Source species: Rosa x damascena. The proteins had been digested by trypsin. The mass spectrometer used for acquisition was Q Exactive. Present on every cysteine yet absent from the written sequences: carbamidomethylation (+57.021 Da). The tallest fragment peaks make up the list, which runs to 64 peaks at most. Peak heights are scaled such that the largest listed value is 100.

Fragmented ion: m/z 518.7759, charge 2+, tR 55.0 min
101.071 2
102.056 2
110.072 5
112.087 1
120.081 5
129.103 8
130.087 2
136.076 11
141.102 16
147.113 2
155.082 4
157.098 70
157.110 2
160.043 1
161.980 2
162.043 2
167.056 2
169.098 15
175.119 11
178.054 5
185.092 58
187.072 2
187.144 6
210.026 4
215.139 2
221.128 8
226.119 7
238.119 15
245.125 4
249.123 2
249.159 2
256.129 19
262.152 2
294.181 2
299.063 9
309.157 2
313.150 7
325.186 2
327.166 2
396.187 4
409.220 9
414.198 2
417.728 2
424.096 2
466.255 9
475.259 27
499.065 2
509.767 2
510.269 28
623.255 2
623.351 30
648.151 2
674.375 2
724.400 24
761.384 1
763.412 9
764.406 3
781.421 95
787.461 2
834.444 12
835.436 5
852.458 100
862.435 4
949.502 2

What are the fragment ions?
  112.087 immonium R-NH3
  120.081 immonium F
  141.102 PA-CO internal
  157.098 a2
  169.098 PA internal
  175.119 y1
  185.092 b2
  187.144 TL-CO internal
  215.139 TL internal
  221.128 TF-CO internal
  226.119 PAG internal
  238.119 b3-H2O
  245.125 y2-NH3
  249.123 TF internal
  256.129 b3
  262.152 y2
  313.150 b4
  327.166 PAGT internal
  396.187 b5-H2O
  409.220 y3
  414.198 b5
  417.728 y8-H2O++
  466.255 y9-H2O++
  475.259 y9++
  509.767 precursor-H2O++
  510.269 y4
  623.351 y5
  724.400 y6
  763.412 y7-H2O
  781.421 y7
  834.444 y8-H2O
  835.436 y8-NH3
  852.458 y8
  862.435 b9
  949.502 y9

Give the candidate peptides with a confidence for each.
{"SPAGTLTFSR": "very strong, 99%"}

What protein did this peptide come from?
Purple acid phosphatase (RchiOBHm_Chr7g0190251, A0A2P6P4Y8, Rosa chinensis), residues 222 to 231 (shared; other genes: 1).

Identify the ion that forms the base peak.
What appears at m/z 852.458 is y8, namely the last 8 residues (AGTLTFSR), charge 1+.